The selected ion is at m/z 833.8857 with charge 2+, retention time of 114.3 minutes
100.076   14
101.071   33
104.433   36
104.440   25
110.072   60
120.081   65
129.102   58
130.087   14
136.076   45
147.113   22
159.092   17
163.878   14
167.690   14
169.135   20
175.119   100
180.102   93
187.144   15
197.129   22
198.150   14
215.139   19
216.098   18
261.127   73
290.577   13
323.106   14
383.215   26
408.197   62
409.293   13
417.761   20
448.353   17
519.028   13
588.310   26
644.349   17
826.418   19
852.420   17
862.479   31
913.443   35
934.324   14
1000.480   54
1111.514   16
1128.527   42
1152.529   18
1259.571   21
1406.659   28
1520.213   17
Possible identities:
- LM(+15.99)FMQSSGGLTDAHR: firm
Mods: oxidation on M2 | Molecular formula: C69H111N21O23S2 | Explained intensity: 54% | Cleavages seen: 8 of 14 | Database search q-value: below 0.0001 | Organism: Bordetella bronchiseptica | Order not shown by the fragments: L1-M2, G8-D12, A13-H14
Labelled peaks:
- y(1), 175.12
- y(3), 383.22
- y(8), 826.42
- y(9), 913.44
- y(10), 1000.48
- y(11), 1128.53
- y(12), 1259.57
- y(13), 1406.66
- b(2), 261.13
- b(3), 408.20
- y(11)-17, 1111.51
- b(2)-64, 197.13
- internal LT-28, 187.14
- internal LT, 215.14
- internal QS, 216.10
- imm Q, 101.07
- imm H, 110.07
- imm F, 120.08

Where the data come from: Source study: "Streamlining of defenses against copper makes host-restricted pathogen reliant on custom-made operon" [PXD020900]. Species sampled: Bordetella bronchiseptica. French press lysis; ultracentrifugation into soluble and insoluble fractions; short SDS-PAGE stacking, one gel slice per sample, in-gel trypsin digestion; nanoLC C18 500 mm, 170 min gradient; Q Exactive HCD top-15 DDA. Protease used: trypsin. The spectra were recorded on Q Exactive.